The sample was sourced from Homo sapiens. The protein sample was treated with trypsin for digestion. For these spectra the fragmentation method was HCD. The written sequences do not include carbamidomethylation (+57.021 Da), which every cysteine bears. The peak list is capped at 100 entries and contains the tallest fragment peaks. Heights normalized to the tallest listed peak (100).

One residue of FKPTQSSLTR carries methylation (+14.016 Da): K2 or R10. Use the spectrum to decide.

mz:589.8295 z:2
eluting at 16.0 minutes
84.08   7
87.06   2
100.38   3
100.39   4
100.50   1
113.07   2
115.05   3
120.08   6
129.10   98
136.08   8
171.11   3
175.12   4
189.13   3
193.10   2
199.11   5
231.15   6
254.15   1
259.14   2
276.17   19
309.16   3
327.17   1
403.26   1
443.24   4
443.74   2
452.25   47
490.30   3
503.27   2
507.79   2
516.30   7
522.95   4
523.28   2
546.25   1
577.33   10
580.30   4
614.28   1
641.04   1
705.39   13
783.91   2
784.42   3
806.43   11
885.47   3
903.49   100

Position of the modification: R10. Written out: FKPTQSSLTR[+14.0157]. Localization to R10 is in line with y5 at 577.33, y6 at 705.39 and y7 at 806.43; localization to K2 is not.

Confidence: 0.99
Labelled peaks: 189.13 -> y1; 403.26 -> y3; 490.30 -> y4; 577.33 -> y5; 705.39 -> y6; 806.43 -> y7; 903.49 -> y8; 452.25 -> y8++; 516.30 -> y9++; 276.17 -> b2; 885.47 -> y8-H2O; 443.24 -> y8-H2O++; 443.74 -> y8-NH3++; 507.79 -> y9-NH3++; 259.14 -> b2-NH3; 171.11 -> internal-PT-CO; 199.11 -> internal-PT; 309.16 -> internal-PTQ-H2O; 327.17 -> internal-PTQ; 84.08 -> immonium K-NH3; 120.08 -> immonium F